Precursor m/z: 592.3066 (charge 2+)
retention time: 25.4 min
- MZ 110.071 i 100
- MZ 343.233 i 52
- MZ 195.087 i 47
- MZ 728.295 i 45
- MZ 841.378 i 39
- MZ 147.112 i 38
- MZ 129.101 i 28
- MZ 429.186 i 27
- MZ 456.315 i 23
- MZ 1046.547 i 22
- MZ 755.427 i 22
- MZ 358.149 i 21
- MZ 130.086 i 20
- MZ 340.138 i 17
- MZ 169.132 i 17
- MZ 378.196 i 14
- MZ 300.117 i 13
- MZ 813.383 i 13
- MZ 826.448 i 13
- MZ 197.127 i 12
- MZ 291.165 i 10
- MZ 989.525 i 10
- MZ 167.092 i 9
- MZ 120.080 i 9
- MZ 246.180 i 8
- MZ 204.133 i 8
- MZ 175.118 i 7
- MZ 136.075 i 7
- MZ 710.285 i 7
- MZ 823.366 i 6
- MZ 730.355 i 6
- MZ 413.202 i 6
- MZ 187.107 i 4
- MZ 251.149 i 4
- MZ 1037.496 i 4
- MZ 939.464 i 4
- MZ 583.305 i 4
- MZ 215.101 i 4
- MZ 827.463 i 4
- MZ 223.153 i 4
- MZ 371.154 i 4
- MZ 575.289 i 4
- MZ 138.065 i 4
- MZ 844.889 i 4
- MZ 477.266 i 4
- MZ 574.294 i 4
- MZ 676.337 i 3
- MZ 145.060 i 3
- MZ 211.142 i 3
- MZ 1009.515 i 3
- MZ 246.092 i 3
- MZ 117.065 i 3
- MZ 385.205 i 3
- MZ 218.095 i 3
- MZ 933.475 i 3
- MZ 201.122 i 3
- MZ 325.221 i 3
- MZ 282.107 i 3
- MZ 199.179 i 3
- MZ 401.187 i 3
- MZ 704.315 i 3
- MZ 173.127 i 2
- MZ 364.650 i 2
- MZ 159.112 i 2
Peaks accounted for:
- 147.112: y1
- 246.180: y2
- 343.233: y3
- 456.315: y4
- 755.427: y7
- 989.525: y9
- 1046.547: y10
- 195.087: b2
- 358.149: b3
- 429.186: b4
- 728.295: b7
- 364.650: b7^2
- 841.378: b8
- 1037.496: b10
- 129.101: y1-H2O
- 130.086: y1-NH3
- 325.221: y3-H2O
- 340.138: b3-H2O
- 710.285: b7-H2O
- 823.366: b8-H2O
- 167.092: a2
- 813.383: a8
- 583.305: precursor-H2O^2
- 169.132: PV-CO internal
- 197.127: PV internal
- 211.142: LP internal
- 282.107: PSD-H2O internal
- 300.117: PSD internal
- 371.154: APSD internal
- 413.202: PSDL internal
- 110.071: Imm-H
- 136.075: Imm-Y
Ranked matches:
* HGYAPSDLPVK | 0.99
Precursor error: -3.9 ppm; Explained intensity: 81%; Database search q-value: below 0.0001; Source protein: General transcription factor 3C polypeptide 5 (GTF3C5, Q9Y5Q8); Protein positions: 329-339; Species: Homo sapiens

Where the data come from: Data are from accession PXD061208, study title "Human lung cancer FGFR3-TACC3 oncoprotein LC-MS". Biological source: Homo sapiens. Recorded for this sample: strain: A549; material: cell lysate immunoprecipitate; extract: anti-FLAG immunoprecipitation. Protein digestion was performed with trypsin. Instrument: Orbitrap Exploris 480 (fragmentation by HCD).